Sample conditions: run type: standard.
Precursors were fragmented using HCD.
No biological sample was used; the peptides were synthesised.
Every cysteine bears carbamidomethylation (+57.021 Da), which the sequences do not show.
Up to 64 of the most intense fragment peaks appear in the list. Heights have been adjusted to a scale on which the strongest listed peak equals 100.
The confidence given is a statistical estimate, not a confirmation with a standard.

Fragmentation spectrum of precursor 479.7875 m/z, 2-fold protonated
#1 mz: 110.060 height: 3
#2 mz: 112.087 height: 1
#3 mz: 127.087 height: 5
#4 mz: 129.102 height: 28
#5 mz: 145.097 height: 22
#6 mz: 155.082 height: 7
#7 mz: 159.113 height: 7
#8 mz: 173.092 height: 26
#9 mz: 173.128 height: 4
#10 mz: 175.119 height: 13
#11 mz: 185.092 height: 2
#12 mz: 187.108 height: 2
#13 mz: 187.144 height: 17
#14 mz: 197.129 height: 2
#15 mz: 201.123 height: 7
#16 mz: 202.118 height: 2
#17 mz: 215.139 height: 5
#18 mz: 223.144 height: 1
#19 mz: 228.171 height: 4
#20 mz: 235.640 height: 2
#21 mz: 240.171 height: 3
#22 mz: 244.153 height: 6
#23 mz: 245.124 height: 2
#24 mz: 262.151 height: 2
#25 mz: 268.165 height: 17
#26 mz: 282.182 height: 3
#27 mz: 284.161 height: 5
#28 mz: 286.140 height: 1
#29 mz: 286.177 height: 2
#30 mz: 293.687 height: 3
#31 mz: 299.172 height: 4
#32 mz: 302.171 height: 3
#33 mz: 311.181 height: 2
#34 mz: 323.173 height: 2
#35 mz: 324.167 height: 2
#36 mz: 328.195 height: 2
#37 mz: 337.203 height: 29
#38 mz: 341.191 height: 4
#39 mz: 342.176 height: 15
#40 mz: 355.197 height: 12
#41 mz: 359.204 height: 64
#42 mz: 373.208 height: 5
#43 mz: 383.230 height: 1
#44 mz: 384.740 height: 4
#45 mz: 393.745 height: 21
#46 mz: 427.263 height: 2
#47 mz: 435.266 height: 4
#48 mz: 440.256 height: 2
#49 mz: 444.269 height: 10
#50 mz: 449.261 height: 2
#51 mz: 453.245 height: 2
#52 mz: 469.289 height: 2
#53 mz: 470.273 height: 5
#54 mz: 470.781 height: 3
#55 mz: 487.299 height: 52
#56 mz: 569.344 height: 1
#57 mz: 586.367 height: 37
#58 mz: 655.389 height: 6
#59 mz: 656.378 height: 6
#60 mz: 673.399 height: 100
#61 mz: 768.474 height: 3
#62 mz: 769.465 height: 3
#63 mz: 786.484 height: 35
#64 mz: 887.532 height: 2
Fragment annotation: 673.399 (y6); 359.204 (y3); 487.299 (y4); 586.367 (y5); 786.484 (y7); 337.203 (y6(2+)); 173.092 (b2); 145.097 (a2); 393.745 (y7(2+)); 187.144 (TL-28 internal); 268.165 (b3-18); 342.176 (y3-17); 175.119 (y1); 355.197 (b4-18); 444.269 (y8(2+)); 155.082 (b2-18); 201.123 (LS internal); 159.113 (SV-28 internal); 656.378 (y6-17); 655.389 (y6-18); 244.153 (y4(2+)); 215.139 (TL internal); 373.208 (b4); 284.161 (TLS-18 internal); 470.273 (y4-17); 341.191 (y3-18); 228.171 (VK internal); 384.740 (y7-18(2+)); 435.266 (y8-18(2+)); 173.128 (LS-28 internal); 302.171 (TLS internal); 293.687 (y5(2+)); 470.781 (parent-18(2+)); 768.474 (y7-18); 328.195 (y6-18(2+)); 887.532 (y8); 187.108 (SV internal); 469.289 (y4-18); 235.640 (y4-17(2+)); 262.151 (y2); 197.129 (TL-18 internal); 245.124 (y2-17); 185.092 (PS internal); 286.177 (b3); 569.344 (y5-17); 112.087 (imm R-17)
Proposed peptide: ATLSVKPSR
Confidence in the match: very high, 99%
Monoisotopic mass: 957.5607 Da
Precursor mass error: -0.3 ppm
Share of listed intensity explained: 90%
Bonds covered: 8 of 8